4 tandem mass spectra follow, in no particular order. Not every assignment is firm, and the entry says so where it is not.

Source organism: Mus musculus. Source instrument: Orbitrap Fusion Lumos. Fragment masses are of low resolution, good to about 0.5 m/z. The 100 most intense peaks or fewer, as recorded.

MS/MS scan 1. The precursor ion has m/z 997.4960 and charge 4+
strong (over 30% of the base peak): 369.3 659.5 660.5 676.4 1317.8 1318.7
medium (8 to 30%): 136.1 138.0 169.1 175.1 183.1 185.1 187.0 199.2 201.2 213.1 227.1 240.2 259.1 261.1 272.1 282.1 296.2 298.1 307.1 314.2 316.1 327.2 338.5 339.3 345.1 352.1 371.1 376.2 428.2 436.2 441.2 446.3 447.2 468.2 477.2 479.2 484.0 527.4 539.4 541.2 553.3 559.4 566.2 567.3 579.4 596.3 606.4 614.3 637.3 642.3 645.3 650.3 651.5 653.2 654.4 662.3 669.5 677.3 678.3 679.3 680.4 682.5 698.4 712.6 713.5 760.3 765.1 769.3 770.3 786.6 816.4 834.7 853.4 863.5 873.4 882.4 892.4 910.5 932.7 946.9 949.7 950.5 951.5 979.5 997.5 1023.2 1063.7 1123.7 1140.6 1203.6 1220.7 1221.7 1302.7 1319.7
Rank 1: unassigned

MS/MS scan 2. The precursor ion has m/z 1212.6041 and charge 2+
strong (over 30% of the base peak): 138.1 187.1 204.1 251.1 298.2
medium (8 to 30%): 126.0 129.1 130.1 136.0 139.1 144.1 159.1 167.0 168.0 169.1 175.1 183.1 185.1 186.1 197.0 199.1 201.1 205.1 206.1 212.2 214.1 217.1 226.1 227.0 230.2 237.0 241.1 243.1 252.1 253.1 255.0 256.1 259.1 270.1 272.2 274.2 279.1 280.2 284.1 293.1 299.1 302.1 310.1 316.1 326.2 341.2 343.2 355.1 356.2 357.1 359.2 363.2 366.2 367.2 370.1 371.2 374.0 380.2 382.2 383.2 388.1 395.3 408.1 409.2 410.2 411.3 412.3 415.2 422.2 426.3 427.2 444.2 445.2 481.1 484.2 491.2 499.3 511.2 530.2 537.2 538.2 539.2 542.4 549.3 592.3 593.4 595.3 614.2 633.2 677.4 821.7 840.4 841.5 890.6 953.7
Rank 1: no confident match

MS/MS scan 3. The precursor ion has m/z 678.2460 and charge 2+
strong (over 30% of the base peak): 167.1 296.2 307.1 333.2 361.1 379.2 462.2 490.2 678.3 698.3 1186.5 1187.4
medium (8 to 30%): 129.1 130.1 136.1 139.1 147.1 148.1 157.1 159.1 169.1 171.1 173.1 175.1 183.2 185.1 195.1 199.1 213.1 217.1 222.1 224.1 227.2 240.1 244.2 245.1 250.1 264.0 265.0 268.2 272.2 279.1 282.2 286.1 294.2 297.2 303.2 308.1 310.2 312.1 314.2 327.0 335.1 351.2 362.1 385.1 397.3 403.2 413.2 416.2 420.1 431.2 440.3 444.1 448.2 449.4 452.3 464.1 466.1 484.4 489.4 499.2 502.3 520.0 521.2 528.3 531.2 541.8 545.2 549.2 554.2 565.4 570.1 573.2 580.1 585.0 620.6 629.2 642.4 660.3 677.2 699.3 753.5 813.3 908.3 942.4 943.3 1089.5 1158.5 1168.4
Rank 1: no peptide assigned

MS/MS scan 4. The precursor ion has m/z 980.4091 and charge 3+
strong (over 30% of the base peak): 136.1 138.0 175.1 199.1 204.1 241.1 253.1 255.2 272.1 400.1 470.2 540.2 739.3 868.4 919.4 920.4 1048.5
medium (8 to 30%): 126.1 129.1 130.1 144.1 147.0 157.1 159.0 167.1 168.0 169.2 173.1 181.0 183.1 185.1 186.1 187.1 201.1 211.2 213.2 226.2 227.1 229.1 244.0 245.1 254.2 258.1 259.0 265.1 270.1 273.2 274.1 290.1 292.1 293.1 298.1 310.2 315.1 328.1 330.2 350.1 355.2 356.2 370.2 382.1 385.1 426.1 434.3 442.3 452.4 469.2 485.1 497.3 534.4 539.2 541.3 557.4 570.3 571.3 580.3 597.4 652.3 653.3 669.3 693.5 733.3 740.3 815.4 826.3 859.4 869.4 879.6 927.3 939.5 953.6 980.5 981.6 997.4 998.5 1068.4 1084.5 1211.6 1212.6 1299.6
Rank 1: DHFPIEEAEEEDTSSQEESIS(ph)PTPR (80%); else DHFPIEEAEEEDTSSQEESISPT(ph)PR (10%); else DHFPIEEAEEEDTSSQEES(ph)ISPTPR (5%)
These differ only in where the modification sits.
Fragment ions, taking the likeliest candidate:
157.1,y1-H2O
175.1,y1
187.1,y3^2
253.1,b2
272.1,y2
355.2,y3-H2O
356.2,y3-NH3
370.2,b6^2 or y7-H3PO4^2
382.1,b3-H2O
400.1,b3
469.2,a4
470.2,y4
497.3,b4
652.3,y6-H3PO4
733.3,y6-NH3
739.3,b6
740.3,b6 13C
815.4,b14^2
868.4,b7
869.4,b7 13C
939.5,b8
997.4,y9-H3PO4
1068.4,b9
1299.6,y12-H3PO4